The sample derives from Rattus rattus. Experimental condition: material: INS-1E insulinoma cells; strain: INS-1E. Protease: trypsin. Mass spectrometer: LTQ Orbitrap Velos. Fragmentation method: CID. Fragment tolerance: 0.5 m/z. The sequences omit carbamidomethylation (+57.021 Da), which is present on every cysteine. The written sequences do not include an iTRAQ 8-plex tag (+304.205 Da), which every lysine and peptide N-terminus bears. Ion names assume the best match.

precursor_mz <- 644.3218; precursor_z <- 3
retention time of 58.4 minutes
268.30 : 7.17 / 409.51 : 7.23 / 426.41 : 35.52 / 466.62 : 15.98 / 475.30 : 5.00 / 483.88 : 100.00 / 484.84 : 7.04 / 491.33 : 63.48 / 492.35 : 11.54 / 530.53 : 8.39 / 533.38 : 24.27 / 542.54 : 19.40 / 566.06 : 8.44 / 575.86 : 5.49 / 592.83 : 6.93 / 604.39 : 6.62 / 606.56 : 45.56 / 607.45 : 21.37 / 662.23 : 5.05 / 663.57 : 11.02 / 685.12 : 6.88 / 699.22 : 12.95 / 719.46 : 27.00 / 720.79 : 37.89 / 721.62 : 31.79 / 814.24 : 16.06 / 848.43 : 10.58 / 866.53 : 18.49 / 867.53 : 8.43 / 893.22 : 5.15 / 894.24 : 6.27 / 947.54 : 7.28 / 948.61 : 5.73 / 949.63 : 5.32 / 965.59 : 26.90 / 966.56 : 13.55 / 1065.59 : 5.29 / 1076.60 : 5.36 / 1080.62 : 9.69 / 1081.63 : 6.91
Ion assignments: y4 at 491.33, y5 or b7++ at 606.56, b9++ at 720.79, b4++ at 426.41, y6 at 719.46, y8 at 965.59, b6++ at 533.38, y7 at 866.53, y4 iso1 at 492.35, b8++ at 663.57, y9 at 1080.62, y7 iso1 at 867.53, y8-H2O at 947.54, y9 iso1 at 1081.63, b6 at 1065.59
Best hit: GRW(diox)DDVFLDSTQR
Posterior probability: 85%
Modified residues: dioxidation on W3
Molecular formula: C76[13C]7H127N24[15N]O28
Monoisotopic mass: 1929.9488 Da
Error: -2.7 ppm
Matched intensity: 50%
Backbone bonds with an ion: 6 of 12
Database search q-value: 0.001
Neutral mass: 1929.944 Da
Residues the ladder does not order: G1-D4, S10-R13